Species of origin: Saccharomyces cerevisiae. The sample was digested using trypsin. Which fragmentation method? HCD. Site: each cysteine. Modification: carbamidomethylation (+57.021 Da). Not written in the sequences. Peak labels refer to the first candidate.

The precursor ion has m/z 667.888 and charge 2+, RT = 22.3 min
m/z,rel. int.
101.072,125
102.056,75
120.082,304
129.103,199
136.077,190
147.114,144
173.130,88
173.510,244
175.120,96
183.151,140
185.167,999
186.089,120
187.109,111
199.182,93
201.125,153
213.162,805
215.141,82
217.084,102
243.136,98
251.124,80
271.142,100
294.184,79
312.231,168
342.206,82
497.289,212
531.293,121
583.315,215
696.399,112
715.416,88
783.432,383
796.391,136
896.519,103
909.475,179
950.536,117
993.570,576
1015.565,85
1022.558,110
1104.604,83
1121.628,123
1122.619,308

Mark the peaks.
102.056 E immonium
120.082 F immonium
129.103 y(1)-18
147.114 y(1)
173.130 int IS-28
185.167 a(2)
201.125 int IS
213.162 b(2)
215.141 int IE-28
243.136 int IE
294.184 y(2)
342.206 b(3)
497.289 y(9)(2+)
583.315 y(5)
696.399 y(6)
783.432 y(7)
896.519 y(8)
993.570 y(9)
1104.604 y(10)-18
1122.619 y(10)

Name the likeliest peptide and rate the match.
VIEPISLSTTFK, high, 99%

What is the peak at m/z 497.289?
Identity of m/z 497.289: y(9)(2+) - the last 9 residues (PISLSTTFK), charge 2+.

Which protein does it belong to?
Cystathionine gamma-lyase (CYS3, P31373), residues 26 to 37.